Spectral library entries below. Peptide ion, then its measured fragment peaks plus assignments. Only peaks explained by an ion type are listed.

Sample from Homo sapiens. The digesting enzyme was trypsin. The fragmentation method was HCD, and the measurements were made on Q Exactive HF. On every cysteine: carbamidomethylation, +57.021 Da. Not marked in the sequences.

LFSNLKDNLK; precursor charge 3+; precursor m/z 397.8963
120.081 (I=999) (imm. F)
129.102 (I=240) (y1-H2O)
130.086 (I=137) (y1-NH3)
147.113 (I=217) (y1)
233.164 (I=104) (a2)
374.240 (I=39) (y3)
414.235 (I=44) (y7-NH3++)
466.265 (I=130) (y8++)
489.269 (I=67) (y4)
539.798 (I=99) (y9++)
617.364 (I=96) (y5)
730.443 (I=56) (y6)
844.487 (I=37) (y7)
Confidence: very strong